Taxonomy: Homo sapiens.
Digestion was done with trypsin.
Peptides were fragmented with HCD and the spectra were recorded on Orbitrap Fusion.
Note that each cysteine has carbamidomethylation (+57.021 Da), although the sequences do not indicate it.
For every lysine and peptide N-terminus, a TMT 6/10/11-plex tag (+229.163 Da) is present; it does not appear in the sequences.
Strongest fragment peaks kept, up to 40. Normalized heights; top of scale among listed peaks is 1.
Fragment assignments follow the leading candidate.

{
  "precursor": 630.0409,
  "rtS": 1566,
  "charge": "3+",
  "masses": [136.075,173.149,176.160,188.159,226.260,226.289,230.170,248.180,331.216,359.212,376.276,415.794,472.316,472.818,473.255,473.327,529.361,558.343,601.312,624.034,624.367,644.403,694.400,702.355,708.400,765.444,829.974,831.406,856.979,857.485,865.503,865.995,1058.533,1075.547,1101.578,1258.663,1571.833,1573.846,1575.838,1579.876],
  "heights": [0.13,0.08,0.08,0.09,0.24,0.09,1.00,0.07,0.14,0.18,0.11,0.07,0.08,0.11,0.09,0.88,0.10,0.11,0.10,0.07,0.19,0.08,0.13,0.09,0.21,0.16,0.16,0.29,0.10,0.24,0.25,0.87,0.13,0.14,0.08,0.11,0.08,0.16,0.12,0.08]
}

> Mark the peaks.
376.276 = y1 +K, 473.327 = y2 +P, 415.794 = y3(2+) +K, 472.818 = y4(2+) +N, 529.361 = y5(2+) +I, 644.403 = y7(2+) +TE, 765.444 = y9(2+) +NQ, 359.212 = b1 +E, 473.255 = b2 +N, 601.312 = b3 +Q, 702.355 = b4 +T, 831.406 = b5 +E, 1058.533 = b7 +IN, 708.400 = b8(2+) +K, 331.216 = a1, 624.034 = prec-18(3+), 624.367 = prec-17(3+), 230.170 = cleaved tag

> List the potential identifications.
- ENQTEINKPK | 99%

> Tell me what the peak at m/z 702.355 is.
The ion b4 gives the peak at m/z 702.355; it corresponds to the first 4 residues (ENQT), charge 1+.

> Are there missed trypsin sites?
It has none.